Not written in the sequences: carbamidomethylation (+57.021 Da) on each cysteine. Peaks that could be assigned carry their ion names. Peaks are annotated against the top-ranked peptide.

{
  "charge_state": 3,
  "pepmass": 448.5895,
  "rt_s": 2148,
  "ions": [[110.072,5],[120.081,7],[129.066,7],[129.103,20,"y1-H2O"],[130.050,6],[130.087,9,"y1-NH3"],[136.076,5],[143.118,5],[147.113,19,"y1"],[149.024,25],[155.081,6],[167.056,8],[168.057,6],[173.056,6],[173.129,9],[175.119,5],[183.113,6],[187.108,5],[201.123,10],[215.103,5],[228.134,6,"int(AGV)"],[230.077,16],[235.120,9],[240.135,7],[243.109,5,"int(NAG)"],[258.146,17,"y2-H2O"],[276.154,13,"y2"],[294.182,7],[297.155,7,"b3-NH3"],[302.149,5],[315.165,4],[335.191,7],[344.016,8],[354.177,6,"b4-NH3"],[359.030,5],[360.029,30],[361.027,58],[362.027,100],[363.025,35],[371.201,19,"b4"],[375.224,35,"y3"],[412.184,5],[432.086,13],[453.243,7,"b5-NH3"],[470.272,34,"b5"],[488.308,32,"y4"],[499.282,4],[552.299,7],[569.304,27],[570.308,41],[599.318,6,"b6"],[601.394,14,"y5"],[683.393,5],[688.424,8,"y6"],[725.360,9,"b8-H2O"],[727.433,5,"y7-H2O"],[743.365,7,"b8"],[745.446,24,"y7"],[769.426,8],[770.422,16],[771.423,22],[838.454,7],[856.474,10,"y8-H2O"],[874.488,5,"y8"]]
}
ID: KNAGVEGSLIVEK
How sure: 0.99
Could also be: none
Formula: C58H102N16O20; Theoretical neutral mass: 1342.7456 Da; Mass error: +0.8 ppm; Matched intensity: 36%; Cleavages seen: 9 of 12; Protein match: 60 kDa heat shock protein, mitochondrial (HSPD1, P10809); Position in protein: 481-493; Organism: Homo sapiens

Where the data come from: Sample from Homo sapiens. Fragmentation = HCD.